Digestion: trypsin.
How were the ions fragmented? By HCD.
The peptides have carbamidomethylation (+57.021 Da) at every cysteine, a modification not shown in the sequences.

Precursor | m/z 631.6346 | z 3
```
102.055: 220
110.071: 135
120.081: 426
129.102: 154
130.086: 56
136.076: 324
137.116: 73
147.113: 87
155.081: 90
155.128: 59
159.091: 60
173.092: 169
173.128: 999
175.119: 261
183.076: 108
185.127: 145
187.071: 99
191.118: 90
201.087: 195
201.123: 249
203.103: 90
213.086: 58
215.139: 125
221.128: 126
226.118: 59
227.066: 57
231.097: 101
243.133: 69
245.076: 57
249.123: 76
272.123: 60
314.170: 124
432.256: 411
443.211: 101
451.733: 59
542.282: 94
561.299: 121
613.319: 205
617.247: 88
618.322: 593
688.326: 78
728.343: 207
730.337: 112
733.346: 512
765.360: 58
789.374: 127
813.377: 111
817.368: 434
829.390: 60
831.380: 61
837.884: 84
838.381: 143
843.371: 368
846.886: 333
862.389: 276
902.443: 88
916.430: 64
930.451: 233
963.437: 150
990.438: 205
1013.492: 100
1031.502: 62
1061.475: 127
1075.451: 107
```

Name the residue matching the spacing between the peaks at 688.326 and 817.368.
Difference 129.042, in line with glutamate (E) (residue mass 129.043).

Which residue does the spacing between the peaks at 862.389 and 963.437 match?
Spacing 101.048 -> threonine (T), residue mass 101.048.

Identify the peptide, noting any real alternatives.
SLSERDELTEDGEGSIR
Match probability: 99%

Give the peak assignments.
175.119 y1 +R; 432.256 y4 +GSI; 561.299 y5 +E; 618.322 y6 +G; 733.346 y7 +D; 862.389 y8 +E; 963.437 y9 +T; 846.886 y15++; 201.123 b2 +SL; 688.326 b6; 817.368 b7 +E; 930.451 b8 +L; 1031.502 b9 +T; 730.337 y13-NH3++; 837.884 y15-H2O++; 838.381 y15-NH3++; 1013.492 b9-H2O; 173.128 a2; 789.374 a7; 187.071 int(GE); 203.103 int(TE-CO); 213.086 int(TE-H2O); 215.139 int(LT); 227.066 int(DE-H2O); 231.097 int(TE); 243.133 int(EL); 245.076 int(DE); 102.055 E immonium

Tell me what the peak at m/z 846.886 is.
m/z 846.886 is y15++: the last 15 residues (SERDELTEDGEGSIR), charge 2+.